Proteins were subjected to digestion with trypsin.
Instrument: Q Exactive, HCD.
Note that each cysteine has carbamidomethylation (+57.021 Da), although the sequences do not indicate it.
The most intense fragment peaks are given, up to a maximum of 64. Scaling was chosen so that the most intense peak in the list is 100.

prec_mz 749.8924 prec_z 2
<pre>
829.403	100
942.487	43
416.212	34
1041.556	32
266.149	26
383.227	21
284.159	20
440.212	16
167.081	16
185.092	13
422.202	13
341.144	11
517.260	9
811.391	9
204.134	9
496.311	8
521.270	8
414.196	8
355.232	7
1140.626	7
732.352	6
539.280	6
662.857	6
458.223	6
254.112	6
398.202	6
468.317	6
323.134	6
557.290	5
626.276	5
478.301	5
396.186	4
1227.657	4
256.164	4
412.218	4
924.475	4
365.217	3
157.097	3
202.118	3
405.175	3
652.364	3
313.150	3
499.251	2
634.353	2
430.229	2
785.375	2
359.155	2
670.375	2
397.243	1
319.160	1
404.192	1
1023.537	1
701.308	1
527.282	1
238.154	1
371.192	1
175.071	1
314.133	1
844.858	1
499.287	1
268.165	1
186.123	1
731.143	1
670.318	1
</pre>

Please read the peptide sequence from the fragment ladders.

Taking the precursor at m/z 749.8924 with its charge of 2+, we get a neutral mass of 1497.770 Da.

The y-ion series, read from the C-terminus, with a start of 19.018 (water plus a proton):
y2 204.134: +185.116 = possibly G + K (order not shown)
y3 319.160: +115.026 = D
y4 416.212: +97.052 = P
y5 517.260: +101.048 = T
y7 732.352: +215.092 = possibly N + T, or Q + S (order not shown)
y8 829.403: +97.051 = P
y9 942.487: +113.084 = L/I
y10 1041.556: +99.069 = V
y11 1140.626: +99.070 = V
y12 1227.657: +87.031 = S
Last y ion to MH+: 271.12 = possibly D + R (order not shown)

With a proton (1.007) as the starting point, the b ladder from the N-terminus reads:
b2 175.071: +174.064 = a mass that would fit S + S
b4 359.155: +184.084 = possibly P + S (order not shown)
b5 458.223: +99.068 = V
b6 557.290: +99.067 = V
b7 670.375: +113.085 = L/I

Joining the ladders at b 175.071 and y 1227.657: 97.06 = P

Reading, N- to C-terminus: [174.064 Da]PSVVLP[215.092 Da]TPD[185.116 Da] (unresolved stretches are given as masses). Read L as L or I.

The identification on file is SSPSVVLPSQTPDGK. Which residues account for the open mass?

174.064 Da is SS, whose residues add up to 174.064.
215.092 Da is SQ, whose residues add up to 215.091.
185.116 Da is GK, whose residues add up to 185.116.
The whole peptide comes to 1497.767 Da, against 1497.770 measured.

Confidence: confident, 99%
Assignments:
ion	m/z
int(SP-CO)	157.10
int(SP-H2O)	167.08
b2	175.07
int(SP)	185.09
y2-H2O	186.12
y2	204.13
b3-H2O	254.11
int(PSV-H2O)	266.15
int(PSV)	284.16
int(PSQ)	313.15
int(TPD)	314.13
y3	319.16
b4-H2O	341.14
b4	359.16
int(SPSV)	371.19
int(PSVV)	383.23
int(VLPS)	397.24
y4-H2O	398.20
int(PSQT)	414.20
y4	416.21
a5	430.23
b5-H2O	440.21
b5	458.22
int(PSVVL)	496.31
y5-H2O	499.25
y5	517.26
b6-H2O	539.28
b6	557.29
int(PSQTPD)	626.28
b7-H2O	652.36
y13++	662.86
b7	670.38
y7	732.35
y8-H2O	811.39
y8	829.40
y9-H2O	924.48
y9	942.49
y10-H2O	1023.54
y10	1041.56
y11	1140.63
y12	1227.66